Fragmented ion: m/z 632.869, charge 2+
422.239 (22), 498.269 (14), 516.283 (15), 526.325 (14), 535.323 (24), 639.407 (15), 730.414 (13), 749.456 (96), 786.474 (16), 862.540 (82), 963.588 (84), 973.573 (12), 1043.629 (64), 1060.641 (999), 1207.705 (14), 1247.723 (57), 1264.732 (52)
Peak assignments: y3 422.239, y4 535.323, y5 749.456, y6 862.540, y7 963.588, y8 1060.641, y9 1207.705, b5 516.283, b6 730.414, b5-H2O 498.269, precursor 1264.732, internal-PTIK(hib) 526.325, internal-PTIK(hib)I 639.407, internal-PTIK(hib)IF 786.474
ID: GFPTIK(hib)IFQK
Confidence in the match: 90%
Competing matches: none
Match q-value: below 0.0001
Protein's organism: Mus musculus

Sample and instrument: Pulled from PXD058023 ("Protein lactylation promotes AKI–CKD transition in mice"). Organism: Mus musculus. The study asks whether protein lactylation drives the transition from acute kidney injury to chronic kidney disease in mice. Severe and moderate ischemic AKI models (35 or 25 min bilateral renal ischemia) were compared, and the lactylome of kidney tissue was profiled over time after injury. Sample conditions: material: kidney. Proteolysis: trypsin. The experiment used timsTOF Pro as its mass spectrometer. Peaks come from MaxQuant's processed lists, in which most multiply charged fragments are given as 1+.